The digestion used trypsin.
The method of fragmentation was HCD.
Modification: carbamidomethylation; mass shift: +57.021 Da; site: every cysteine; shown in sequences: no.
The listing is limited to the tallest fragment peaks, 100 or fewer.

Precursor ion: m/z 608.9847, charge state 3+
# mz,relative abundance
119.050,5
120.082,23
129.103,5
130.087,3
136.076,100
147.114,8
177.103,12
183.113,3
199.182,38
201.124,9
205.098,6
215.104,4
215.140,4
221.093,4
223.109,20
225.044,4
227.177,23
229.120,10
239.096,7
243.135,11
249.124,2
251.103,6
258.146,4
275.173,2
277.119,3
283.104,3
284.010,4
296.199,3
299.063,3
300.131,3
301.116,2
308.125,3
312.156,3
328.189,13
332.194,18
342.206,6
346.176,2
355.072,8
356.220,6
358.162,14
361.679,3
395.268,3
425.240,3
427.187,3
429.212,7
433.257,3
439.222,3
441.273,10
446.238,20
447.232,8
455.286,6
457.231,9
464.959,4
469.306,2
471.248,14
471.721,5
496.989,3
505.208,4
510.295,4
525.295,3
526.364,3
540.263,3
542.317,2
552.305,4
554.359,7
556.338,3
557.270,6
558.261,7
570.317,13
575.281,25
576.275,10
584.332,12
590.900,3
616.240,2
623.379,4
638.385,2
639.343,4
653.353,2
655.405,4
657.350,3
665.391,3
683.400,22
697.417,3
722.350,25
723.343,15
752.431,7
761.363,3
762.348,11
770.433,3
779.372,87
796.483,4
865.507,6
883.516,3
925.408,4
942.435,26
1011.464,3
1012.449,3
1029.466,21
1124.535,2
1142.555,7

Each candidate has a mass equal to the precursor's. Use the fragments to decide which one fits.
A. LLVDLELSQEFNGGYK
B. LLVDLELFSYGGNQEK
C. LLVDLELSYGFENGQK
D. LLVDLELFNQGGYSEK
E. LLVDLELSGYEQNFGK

Choice C, LLVDLELSYGFENGQK.

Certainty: 0.99
Peaks accounted for: 136.076 (Imm-Y), 779.372 (y7), 199.182 (a2), 942.435 (y8), 575.281 (y5), 722.350 (y6), 227.177 (b2), 120.082 (Imm-F), 683.400 (b6), 1029.466 (y9), 446.238 (y4), 223.109 (int(SY-CO)), 332.194 (y3), 471.248 (int(DLEL)), 358.162 (int(DLE)), 328.189 (int(LVD)), 177.103 (int(GF-CO)), 243.135 (int(LE)), 762.348 (y7-NH3), 441.273 (b4), 229.120 (int(DL)), 201.124 (int(LS)), 457.231 (int(VDLE)), 147.114 (y1), 1142.555 (y10), 554.359 (b5), 429.212 (y4-NH3), 356.220 (int(LEL)), 205.098 (int(GF)), 251.103 (int(SY)), 865.507 (b8-H2O), 557.270 (y5-H2O), 471.721 (y8++), 129.103 (y1-H2O), 221.093 (int(YG)), 258.146 (y2-NH3), 925.408 (y8-NH3), 796.483 (b7), 215.104 (int(VD)), 215.140 (int(LE-CO)), 655.405 (a6), 1012.449 (y9-NH3), 130.087 (y1-NH3), 361.679 (y6++), 526.364 (a5), 308.125 (int(SYG)), 1011.464 (y9-H2O), 283.104 (int(ENG-H2O)), 277.119 (int(FE)), 300.131 (int(NGQ)), 665.391 (b6-H2O), 883.516 (b8), 761.363 (y7-H2O), 183.113 (int(LS-H2O)), 275.173 (y2), 301.116 (int(ENG)), 1124.535 (y10-H2O), 249.124 (int(FE-CO))